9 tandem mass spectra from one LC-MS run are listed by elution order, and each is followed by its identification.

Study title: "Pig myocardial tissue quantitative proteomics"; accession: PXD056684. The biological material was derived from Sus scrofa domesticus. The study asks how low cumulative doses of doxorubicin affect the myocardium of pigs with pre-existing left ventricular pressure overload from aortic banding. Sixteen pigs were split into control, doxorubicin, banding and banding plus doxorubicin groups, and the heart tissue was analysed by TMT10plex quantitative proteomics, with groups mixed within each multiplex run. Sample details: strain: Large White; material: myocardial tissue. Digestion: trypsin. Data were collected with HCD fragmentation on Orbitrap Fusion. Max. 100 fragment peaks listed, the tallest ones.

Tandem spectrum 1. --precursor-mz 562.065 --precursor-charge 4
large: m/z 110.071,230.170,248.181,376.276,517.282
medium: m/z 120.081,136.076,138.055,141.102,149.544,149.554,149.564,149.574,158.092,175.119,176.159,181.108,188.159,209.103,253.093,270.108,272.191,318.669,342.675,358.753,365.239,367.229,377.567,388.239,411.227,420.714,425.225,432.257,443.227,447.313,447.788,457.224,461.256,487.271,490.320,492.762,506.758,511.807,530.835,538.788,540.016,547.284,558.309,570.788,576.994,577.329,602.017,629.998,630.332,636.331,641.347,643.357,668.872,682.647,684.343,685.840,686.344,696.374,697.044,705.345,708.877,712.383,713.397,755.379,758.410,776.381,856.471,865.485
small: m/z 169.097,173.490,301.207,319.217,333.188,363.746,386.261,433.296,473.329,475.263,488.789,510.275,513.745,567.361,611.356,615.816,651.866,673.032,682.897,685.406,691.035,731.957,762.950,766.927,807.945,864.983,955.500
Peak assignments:
| m/z | ion |
|---|---|
| 230.170 | whole tag |
| 376.276 | y1 |
| 517.282 | b3 |
| 713.397 | b5 |
| 643.357 | y9-NH3++ |
| 708.877 | y10-NH3++ |
| 758.410 | y11-NH3++ |
| 358.753 | y4++ |
| 577.329 | y13+++ iso1 |
| 636.331 | b10++ |
| 388.239 | b2 |
| 377.567 | y7+++ |
| 856.471 | y13-NH3++ |
| 865.485 | y13++ iso1 |
| 576.994 | y13+++ |
| 685.406 | a5 |
| 864.983 | y13++ |
| 651.866 | y9++ |
| 807.945 | y12-NH3++ |
| 301.207 | b1 |
| 766.927 | y11++ |
Call: (tmt)-ASEPVVMGDREEALRK(tmt)
Reliability: 90%
Other contenders: none
Another precursor seems to contribute: (tmt)-AADAM(ox)AHVAGFTVAHDVSAR (4+, m/z 561.29): y1 175.119, y3 333.188, y4 432.257, b3 487.271, y5 547.284, b4 558.309, y6 684.343, b5 705.345, y7 755.379, b6 776.381, y9 955.500

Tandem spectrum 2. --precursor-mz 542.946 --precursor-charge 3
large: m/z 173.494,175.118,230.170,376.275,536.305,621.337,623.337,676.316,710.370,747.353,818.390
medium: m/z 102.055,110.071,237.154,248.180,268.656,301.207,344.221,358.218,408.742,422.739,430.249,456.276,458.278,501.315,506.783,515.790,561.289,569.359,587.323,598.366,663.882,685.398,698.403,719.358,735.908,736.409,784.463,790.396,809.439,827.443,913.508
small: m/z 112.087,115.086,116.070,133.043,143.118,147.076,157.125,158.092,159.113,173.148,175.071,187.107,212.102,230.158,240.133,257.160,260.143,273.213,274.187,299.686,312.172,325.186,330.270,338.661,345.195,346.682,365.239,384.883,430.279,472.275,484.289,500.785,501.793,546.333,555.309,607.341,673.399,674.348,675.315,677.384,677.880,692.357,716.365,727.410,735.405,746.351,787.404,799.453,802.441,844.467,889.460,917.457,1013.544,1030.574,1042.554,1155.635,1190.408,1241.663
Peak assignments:
| m/z | ion |
|---|---|
| 676.316 | b4 |
| 747.353 | b5 |
| 818.390 | b6 |
| 710.370 | y4 |
| 376.275 | y1 |
| 536.305 | y2 |
| 623.337 | y3 |
| 230.170 | whole tag |
| 430.249 | b2 |
| 790.396 | a6 |
| 268.656 | y2++ |
| 561.289 | b3 |
| 809.439 | y5 |
| 719.358 | a5 |
| 102.055 | immonium E |
| 301.207 | b1 |
| 133.043 | immonium C(cam) |
| 917.457 | b7 |
| 346.682 | y4-H2O++ |
| 692.357 | y4-H2O |
| 312.172 | y3++ |
| 147.076 | internal SS-CO |
| 889.460 | a7 |
| 187.107 | internal VS |
| 273.213 | a1 |
| 175.071 | internal SS |
| 159.113 | internal VS-CO |
| 260.143 | y2-NH3++ |
Call: (tmt)-AEMDAAVSSC(cam)K(tmt)
Reliability: 99%
Other contenders: none

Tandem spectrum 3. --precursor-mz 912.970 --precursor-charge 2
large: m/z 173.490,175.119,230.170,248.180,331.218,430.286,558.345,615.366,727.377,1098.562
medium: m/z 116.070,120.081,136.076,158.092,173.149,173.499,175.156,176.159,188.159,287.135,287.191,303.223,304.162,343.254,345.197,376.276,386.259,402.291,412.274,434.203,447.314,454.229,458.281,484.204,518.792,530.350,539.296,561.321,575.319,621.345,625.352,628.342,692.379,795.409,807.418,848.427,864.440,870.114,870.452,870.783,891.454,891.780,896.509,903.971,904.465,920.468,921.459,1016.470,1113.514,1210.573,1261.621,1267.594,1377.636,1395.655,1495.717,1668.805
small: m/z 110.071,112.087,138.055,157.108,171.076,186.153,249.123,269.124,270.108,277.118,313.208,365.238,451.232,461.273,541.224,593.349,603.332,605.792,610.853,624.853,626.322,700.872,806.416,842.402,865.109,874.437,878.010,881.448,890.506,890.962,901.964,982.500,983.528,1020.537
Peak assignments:
| m/z | ion |
|---|---|
| 230.170 | whole tag |
| 175.119 | y1 |
| 331.218 | b1 |
| 727.377 | y5 |
| 558.345 | b3 |
| 615.366 | b4 |
| 430.286 | b2 |
| 1098.562 | b9 |
| 303.223 | a1 |
| 402.291 | a2 |
| 1210.573 | y10 |
| 1267.594 | y11 |
| 136.076 | immonium Y |
| 904.465 | prec-NH3++ |
| 530.350 | a3 |
| 434.203 | y3-NH3 |
| 484.204 | internal PPSSD |
| 1113.514 | y9 |
| 120.081 | immonium F |
| 903.971 | prec-H2O++ |
| 1261.621 | b10 |
| 158.092 | y1-NH3 |
| 1377.636 | y12-H2O |
| 287.135 | y2-NH3 |
| 1016.470 | y8 |
| 896.509 | b7 |
| 412.274 | b2-H2O |
| 1395.655 | y12 |
| 304.162 | y2 |
| 249.123 | internal FE-CO |
| 112.087 | immonium R-NH3 |
| 451.232 | y3 |
| 277.118 | internal FE |
| 157.108 | y1-H2O |
| 842.402 | y6 |
| 605.792 | y10++ |
| 983.528 | b8 |
Call: (tmt)-TVQGPPSSDYIFER
Reliability: 99%
Other contenders: none

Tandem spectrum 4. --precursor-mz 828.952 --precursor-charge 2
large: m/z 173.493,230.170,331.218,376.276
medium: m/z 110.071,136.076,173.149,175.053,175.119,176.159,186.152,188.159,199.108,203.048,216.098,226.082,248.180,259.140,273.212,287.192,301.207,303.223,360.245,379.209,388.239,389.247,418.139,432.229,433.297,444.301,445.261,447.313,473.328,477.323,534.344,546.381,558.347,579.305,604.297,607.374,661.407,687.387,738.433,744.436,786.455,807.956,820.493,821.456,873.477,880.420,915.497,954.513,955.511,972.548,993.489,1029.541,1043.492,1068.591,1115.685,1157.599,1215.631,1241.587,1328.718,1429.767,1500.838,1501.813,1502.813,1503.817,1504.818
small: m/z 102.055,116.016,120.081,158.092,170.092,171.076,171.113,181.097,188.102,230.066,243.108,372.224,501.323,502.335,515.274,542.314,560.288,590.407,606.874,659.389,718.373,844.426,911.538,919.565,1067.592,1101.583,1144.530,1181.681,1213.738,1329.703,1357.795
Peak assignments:
| m/z | ion |
|---|---|
| 230.170 | whole tag |
| 376.276 | y1 |
| 432.229 | b2 |
| 534.344 | y3 |
| 136.076 | immonium Y |
| 447.313 | y2 |
| 560.288 | b4 |
| 911.538 | y6 |
Call: (tmt)-SDAGWYTLSAK(tmt)
Reliability: 90%
Other contenders: none

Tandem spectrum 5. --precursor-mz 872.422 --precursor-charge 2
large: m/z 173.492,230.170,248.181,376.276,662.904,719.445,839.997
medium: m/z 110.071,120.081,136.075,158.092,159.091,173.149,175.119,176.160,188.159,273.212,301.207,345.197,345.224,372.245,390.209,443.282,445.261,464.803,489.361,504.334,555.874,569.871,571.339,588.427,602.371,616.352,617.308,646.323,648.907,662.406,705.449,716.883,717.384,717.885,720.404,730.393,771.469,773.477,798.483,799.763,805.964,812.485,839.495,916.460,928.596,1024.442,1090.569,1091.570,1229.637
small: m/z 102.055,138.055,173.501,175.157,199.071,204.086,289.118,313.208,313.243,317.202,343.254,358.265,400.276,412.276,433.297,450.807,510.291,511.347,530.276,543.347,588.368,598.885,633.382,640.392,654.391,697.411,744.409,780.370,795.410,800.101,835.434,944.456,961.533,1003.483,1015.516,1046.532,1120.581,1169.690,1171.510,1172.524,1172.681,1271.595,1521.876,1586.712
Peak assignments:
| m/z | ion |
|---|---|
| 230.170 | whole tag |
| 1024.442 | b7 |
| 175.119 | y1 |
| 345.197 | b1 |
| 720.404 | y6 |
| 345.224 | y3 |
| 120.081 | immonium F |
| 136.075 | immonium Y |
| 617.308 | b4 |
| 158.092 | y1-NH3 |
| 445.261 | a2 |
| 1271.595 | y11 |
| 530.276 | b3 |
| 780.370 | b5 |
| 102.055 | immonium E |
| 1171.510 | b8 |
| 317.202 | a1 |
| 835.434 | y7 |
Call: (tmt)-DQGSYEDFVEGLR
Reliability: 99%
Other contenders: none

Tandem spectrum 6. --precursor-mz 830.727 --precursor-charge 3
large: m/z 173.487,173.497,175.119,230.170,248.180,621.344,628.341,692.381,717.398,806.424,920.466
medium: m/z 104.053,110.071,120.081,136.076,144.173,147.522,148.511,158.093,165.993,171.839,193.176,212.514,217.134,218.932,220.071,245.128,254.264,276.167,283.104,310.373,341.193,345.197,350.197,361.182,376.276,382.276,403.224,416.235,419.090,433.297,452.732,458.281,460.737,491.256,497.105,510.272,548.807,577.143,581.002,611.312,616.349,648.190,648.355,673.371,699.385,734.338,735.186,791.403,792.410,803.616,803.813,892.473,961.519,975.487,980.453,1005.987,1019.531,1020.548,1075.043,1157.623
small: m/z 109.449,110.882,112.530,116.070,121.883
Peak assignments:
| m/z | ion |
|---|---|
| 175.119 | y1 |
| 230.170 | whole tag |
| 717.398 | b5 |
| 416.235 | b2 |
| 961.519 | b7 |
| 136.076 | immonium Y |
| 616.349 | b4 |
| 699.385 | b5-H2O |
| 491.256 | y4 |
| 120.081 | immonium F |
| 734.338 | y6 |
| 276.167 | y2 |
| 158.093 | y1-NH3 |
| 104.053 | immonium M |
Call: (tmt)-ADISTPFLQEDYM(ox)QDSQTR
Reliability: 90%
Other contenders: none

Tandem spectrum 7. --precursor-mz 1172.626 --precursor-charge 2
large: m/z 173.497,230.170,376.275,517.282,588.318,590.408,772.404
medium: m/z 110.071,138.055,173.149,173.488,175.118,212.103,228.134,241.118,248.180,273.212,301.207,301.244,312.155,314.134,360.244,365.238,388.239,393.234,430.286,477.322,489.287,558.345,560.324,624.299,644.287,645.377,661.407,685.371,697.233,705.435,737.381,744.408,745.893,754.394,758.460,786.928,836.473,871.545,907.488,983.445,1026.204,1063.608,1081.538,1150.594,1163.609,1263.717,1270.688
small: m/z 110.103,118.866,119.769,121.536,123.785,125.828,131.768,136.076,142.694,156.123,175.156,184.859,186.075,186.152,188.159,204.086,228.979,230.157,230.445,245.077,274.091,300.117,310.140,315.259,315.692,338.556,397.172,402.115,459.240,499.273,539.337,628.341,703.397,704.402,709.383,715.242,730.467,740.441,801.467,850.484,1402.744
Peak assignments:
| m/z | ion |
|---|---|
| 230.170 | whole tag |
| 517.282 | b3 |
| 588.318 | b4 |
| 376.275 | y1 |
| 772.404 | b6 |
| 590.408 | y3 |
| 786.928 | y12++ |
| 477.322 | y2 |
| 744.408 | a6 |
| 836.473 | y5 |
| 388.239 | b2 |
| 489.287 | a3 |
| 560.324 | a4 |
| 705.435 | y4 |
| 685.371 | b5 |
| 273.212 | a1 |
| 1263.717 | y9 |
| 301.207 | b1 |
| 1063.608 | y7 |
| 1081.538 | b9 |
| 754.394 | b6-H2O |
| 624.299 | internal PPDSLN |
| 360.244 | a2 |
| 499.273 | b3-H2O |
| 310.140 | internal PPD |
| 397.172 | internal SPPD |
| 300.117 | internal PDS |
Call: (tmt)-ASEAPSPPDSLNIMDITK(tmt)
Reliability: 99%
Other contenders: none

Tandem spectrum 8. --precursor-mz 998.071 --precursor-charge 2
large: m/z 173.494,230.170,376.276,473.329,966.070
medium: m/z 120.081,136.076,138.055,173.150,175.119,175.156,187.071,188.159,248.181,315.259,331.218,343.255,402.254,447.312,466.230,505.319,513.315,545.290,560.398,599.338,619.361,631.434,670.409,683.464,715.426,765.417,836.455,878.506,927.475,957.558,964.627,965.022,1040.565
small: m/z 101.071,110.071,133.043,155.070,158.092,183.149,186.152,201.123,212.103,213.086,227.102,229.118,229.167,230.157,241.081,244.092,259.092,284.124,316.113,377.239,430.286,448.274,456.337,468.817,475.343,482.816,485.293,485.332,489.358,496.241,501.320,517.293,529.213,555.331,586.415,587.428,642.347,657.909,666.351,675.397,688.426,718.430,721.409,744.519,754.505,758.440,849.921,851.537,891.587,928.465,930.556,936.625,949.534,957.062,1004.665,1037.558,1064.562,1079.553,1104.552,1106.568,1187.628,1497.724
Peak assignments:
| m/z | ion |
|---|---|
| 230.170 | whole tag |
| 376.276 | y1 |
| 966.070 | prec-CH4SO++ |
| 447.312 | y2 |
| 120.081 | immonium F |
| 631.434 | y4 |
| 560.398 | y3 |
| 331.218 | b1 |
| 927.475 | b7-CH4SO |
| 599.338 | b4-CH4SO |
| 402.254 | b2 |
| 1004.665 | y7 |
| 744.519 | y5 |
| 485.293 | b3-CH4SO |
| 1187.628 | b9-CH4SO |
| 1104.552 | b8 |
| 891.587 | y6 |
| 657.909 | y10-H2O++ |
| 430.286 | y2-NH3 |
Call: (tmt)-TAM(ox)NVNDLFLAIAK(tmt)
Reliability: 99%
Other contenders: none

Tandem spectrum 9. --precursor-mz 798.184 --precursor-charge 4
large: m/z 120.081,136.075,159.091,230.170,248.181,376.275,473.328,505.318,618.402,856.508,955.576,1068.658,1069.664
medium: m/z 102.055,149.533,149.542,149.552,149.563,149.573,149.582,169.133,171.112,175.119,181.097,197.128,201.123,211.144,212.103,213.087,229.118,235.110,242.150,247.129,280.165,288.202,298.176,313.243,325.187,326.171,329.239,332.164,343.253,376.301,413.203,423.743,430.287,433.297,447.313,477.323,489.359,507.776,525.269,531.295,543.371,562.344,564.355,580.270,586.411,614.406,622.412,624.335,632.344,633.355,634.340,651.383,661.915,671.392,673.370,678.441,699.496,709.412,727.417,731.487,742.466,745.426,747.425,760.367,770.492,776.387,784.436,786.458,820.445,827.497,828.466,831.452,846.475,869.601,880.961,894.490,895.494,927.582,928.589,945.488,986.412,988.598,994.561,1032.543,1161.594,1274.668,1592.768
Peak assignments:
| m/z | ion |
|---|---|
| 376.275 | y1 |
| 230.170 | whole tag |
| 136.075 | immonium Y |
| 618.402 | y3 |
| 505.318 | y2 |
| 159.091 | immonium W |
| 846.475 | b6 |
| 731.487 | y4 |
| 828.466 | b6-H2O |
| 745.426 | b5 |
| 1161.594 | b8 |
| 280.165 | internal PTV-H2O |
| 632.344 | b4 |
| 298.176 | internal PTV |
| 102.055 | immonium E |
| 1032.543 | b7 |
| 325.187 | internal GAPV |
| 531.295 | b3 |
| 413.203 | internal PTVD |
| 727.417 | b5-H2O |
| 1274.668 | b9 |
Call: (tmt)-DSVTITWEIPTVDGGAPVNNYIIEK(tmt)
Reliability: 90%
Other contenders: none